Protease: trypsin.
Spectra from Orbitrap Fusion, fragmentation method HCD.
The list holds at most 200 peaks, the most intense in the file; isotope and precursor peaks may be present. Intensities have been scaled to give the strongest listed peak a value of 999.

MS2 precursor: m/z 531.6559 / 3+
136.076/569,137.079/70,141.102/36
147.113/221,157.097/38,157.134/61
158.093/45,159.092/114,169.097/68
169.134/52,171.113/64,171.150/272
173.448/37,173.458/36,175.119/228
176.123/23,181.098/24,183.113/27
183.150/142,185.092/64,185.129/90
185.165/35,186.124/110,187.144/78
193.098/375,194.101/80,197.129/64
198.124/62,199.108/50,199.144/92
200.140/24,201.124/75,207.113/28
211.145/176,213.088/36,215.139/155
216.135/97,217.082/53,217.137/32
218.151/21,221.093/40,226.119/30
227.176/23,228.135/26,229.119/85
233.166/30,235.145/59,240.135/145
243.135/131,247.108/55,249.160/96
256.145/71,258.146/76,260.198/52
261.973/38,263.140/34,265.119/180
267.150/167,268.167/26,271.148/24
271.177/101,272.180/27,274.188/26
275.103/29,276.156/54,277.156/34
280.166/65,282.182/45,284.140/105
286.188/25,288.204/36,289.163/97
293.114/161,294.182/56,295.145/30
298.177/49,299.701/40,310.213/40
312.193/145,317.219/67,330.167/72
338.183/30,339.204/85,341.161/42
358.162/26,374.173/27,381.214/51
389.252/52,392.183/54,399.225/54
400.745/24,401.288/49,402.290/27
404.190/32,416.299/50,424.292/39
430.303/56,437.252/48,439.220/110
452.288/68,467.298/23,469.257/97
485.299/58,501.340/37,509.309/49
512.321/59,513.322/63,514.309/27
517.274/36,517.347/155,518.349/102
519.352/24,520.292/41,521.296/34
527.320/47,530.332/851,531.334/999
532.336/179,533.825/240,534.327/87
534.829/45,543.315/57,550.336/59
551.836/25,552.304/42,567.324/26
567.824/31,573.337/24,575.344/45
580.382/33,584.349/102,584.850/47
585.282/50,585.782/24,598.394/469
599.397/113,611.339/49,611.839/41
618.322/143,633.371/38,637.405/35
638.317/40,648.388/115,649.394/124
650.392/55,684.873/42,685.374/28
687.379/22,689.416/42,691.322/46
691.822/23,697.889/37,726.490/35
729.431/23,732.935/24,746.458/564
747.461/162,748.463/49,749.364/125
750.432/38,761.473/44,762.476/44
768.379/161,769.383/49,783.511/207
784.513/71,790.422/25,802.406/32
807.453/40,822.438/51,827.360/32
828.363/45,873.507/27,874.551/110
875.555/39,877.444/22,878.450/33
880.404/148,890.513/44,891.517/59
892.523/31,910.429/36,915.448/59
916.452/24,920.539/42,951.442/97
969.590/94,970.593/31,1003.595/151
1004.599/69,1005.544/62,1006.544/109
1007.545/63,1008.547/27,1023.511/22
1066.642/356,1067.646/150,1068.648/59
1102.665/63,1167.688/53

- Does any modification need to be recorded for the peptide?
  No modifications to list.

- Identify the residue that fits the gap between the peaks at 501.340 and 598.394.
  The two peaks differ by 97.054; this matches proline (P), residue mass 97.053.

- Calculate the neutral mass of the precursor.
  1591.946 Da, the result of (m/z minus 1.00728) times 3.

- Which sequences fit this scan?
  KSPLTPWGKPALGIK [0.99]

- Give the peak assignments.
  147.113 → y1
157.097 → b3^2+
159.092 → immonium W
198.124 → b2-H2O
199.108 → b2-NH3
216.135 → b2
217.137 → b2 isotope
260.198 → y2
280.166 → SPL-H2O internal
282.182 → PAL internal
294.182 → PLT-H2O internal
298.177 → SPL internal
299.701 → y6^2+
312.193 → PLT internal
317.219 → y3
339.204 → PALG internal
341.161 → PWG internal
399.225 → SPLT internal
430.303 → y4
452.288 → PALGI internal
469.257 → PWGK internal
485.299 → y9^2+
501.340 → y5
509.309 → b5-H2O
527.320 → b5
533.825 → y10^2+
534.327 → y10^2+ isotope
534.829 → y10^2+ 2nd isotope
575.344 → y11-H2O^2+
584.349 → y11^2+
584.850 → y11^2+ isotope
598.394 → y6
599.397 → y6 isotope
689.416 → y13^2+
726.490 → y7
732.935 → y14^2+
783.511 → y8
784.513 → y8 isotope
969.590 → y9
970.593 → y9 isotope
1066.642 → y10
1067.646 → y10 isotope
1068.648 → y10 2nd isotope
1167.688 → y11

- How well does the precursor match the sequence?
  Theoretical m/z 531.6556; mass error +0.5 ppm.

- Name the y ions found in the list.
  y1, y2, y3, y4, y5, y6, y7, y8, y9, y10, y11, y13 and y14.

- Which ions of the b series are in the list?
  b2, b3 and b5.